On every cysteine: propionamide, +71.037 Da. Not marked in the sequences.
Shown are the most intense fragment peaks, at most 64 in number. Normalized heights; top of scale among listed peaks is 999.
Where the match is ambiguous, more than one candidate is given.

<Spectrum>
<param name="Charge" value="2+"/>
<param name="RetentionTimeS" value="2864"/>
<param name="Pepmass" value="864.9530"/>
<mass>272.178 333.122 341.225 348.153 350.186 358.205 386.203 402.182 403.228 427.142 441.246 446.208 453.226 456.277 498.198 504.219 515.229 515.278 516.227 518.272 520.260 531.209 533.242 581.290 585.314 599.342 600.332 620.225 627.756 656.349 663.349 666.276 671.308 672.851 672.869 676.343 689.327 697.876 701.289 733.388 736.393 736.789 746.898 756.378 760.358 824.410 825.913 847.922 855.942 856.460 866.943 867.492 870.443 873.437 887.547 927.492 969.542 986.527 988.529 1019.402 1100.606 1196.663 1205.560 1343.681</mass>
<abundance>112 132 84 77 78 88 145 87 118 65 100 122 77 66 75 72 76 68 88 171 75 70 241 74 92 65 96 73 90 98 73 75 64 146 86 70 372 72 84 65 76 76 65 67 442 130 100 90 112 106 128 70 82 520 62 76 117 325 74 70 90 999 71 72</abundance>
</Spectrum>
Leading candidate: TVRQGNSLLLNSAMQP (confidence 0.40)
What each peak is:
| m/z | ion |
|---|---|
| 1196.663 | b11 |
| 873.437 | y8 |
| 760.358 | y7 |
| 986.527 | y9 |
| 533.242 | y5 |
| 386.203 | int(LNSA) |
| 446.208 | y4 |
| 969.542 | b9 |
| 855.942 | parent-H2O²⁺ |
| 856.460 | b8 |
| 656.349 | b6 |
| 515.229 | y5-H2O |
| 756.378 | y14-NH3²⁺ |

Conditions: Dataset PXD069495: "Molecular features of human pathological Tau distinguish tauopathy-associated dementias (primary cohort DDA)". This one is from Homo sapiens. Sample details: material: cerebral cortex; clinical group: chronic traumatic encephalopathy; extract: sarkosyl-insoluble fraction. The digestion used trypsin. Data acquired on timsTOF Pro.